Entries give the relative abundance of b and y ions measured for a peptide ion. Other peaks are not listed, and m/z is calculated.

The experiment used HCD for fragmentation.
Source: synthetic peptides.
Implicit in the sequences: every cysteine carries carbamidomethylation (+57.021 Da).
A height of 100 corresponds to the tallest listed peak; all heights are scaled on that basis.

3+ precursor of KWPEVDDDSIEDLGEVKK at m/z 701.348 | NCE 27
147.11 : 5 y1
275.21 : 4 y2
315.18 : 14 b2
337.22 : 4 y6^2+
374.28 : 3 y3
394.73 : 2 y7^2+
459.25 : 4 y8^2+
493.22 : 1 b8^2+
503.32 : 1 y4
515.79 : 4 y9^2+
536.73 : 4 b9^2+
541.28 : 2 b4
559.31 : 4 y10^2+
560.34 : 11 y5
593.27 : 1 b10^2+
616.82 : 2 y11^2+
640.35 : 3 b5
657.80 : 1 b11^2+
673.42 : 8 y6
715.31 : 3 b12^2+
731.85 : 2 y13^2+
755.37 : 1 b6
781.38 : 4 y14^2+
788.45 : 12 y7
845.90 : 3 y15^2+
864.88 : 1 b15^2+
870.40 : 1 b7
894.43 : 100 y16^2+
917.49 : 21 y8
978.47 : 1 b17^2+
985.43 : 4 b8
987.47 : 17 y17^2+
1030.58 : 3 y9
1072.46 : 11 b9
1117.61 : 2 y10
1185.54 : 2 b10
1232.64 : 1 y11

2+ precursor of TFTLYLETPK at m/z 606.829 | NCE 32
147.11 : 30 y1
244.17 : 100 y2
249.12 : 74 b2
345.21 : 25 y3
350.17 : 18 b3
474.26 : 16 y4
587.34 : 33 y5
750.40 : 63 y6
863.49 : 35 y7
964.53 : 73 y8

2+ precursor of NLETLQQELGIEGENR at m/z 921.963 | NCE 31
175.12 : 14 y1
228.13 : 90 b2
289.16 : 34 y2
357.18 : 48 b3
418.20 : 5 y3
458.22 : 31 b4
475.23 : 70 y4
571.31 : 9 b5
572.78 : 1 y10^2+
604.27 : 60 y5
699.37 : 5 b6
717.35 : 18 y6
774.37 : 100 y7
827.43 : 4 b7
887.46 : 64 y8
956.47 : 5 b8
1016.50 : 53 y9
1069.55 : 1 b9
1126.57 : 9 b10
1144.56 : 60 y10
1272.62 : 54 y11
1368.70 : 3 b12
1385.70 : 27 y12
1486.75 : 32 y13
1615.79 : 12 y14

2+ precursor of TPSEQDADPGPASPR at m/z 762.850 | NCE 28
175.12 : 1 y1
199.11 : 8 b2
272.17 : 8 y2
286.14 : 3 b3
359.20 : 5 y3
415.18 : 8 b4
527.29 : 5 y5
543.24 : 8 b5
584.32 : 4 y6
658.27 : 10 b6
681.37 : 100 y7
712.33 : 20 y14^2+
729.30 : 3 b7
796.39 : 10 y8
844.33 : 47 b8
867.43 : 8 y9
982.46 : 15 y10
1110.52 : 11 y11
1239.56 : 4 y12
1326.59 : 8 y13

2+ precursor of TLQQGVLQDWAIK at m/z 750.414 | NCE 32
147.11 : 30 y1
215.14 : 43 b2
260.20 : 22 y2
331.23 : 22 y3
343.20 : 24 b3
437.25 : 3 y7^2+
471.26 : 8 b4
517.31 : 47 y4
528.28 : 7 b5
627.35 : 5 b6
632.34 : 35 y5
643.35 : 3 y11^2+
760.40 : 46 y6
873.48 : 97 y7
972.55 : 22 y8
983.52 : 2 b9
1029.57 : 100 y9
1157.63 : 38 y10
1240.63 : 5 b11
1285.69 : 15 y11

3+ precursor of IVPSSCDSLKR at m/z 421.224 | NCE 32
175.12 : 39 y1
208.65 : 1 y3^2+
213.16 : 33 b2
252.17 : 11 y4^2+
303.21 : 17 y2
309.68 : 1 y5^2+
389.70 : 27 y6^2+
416.30 : 10 y3
433.21 : 51 y7^2+
476.73 : 97 y8^2+
503.33 : 46 y4
525.26 : 86 y9^2+
574.79 : 1 y10^2+
618.36 : 37 y5
778.39 : 37 y6
865.42 : 69 y7
952.45 : 100 y8

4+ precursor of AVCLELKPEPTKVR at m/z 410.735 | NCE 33
171.11 : 14 b2
175.12 : 9 y1
252.17 : 1 y4^2+
274.19 : 6 y2
276.16 : 1 y7^3+
300.70 : 22 y5^2+
331.14 : 3 b3
402.28 : 9 y3
413.74 : 23 y7^2+
437.27 : 1 y11^3+
477.79 : 21 y8^2+
490.61 : 10 y12^3+
503.33 : 14 y4
534.33 : 9 y9^2+
598.85 : 19 y10^2+
600.38 : 63 y5
655.40 : 15 y11^2+
729.43 : 8 y6
735.41 : 9 y12^2+
826.48 : 100 y7
954.57 : 5 y8
1067.66 : 2 y9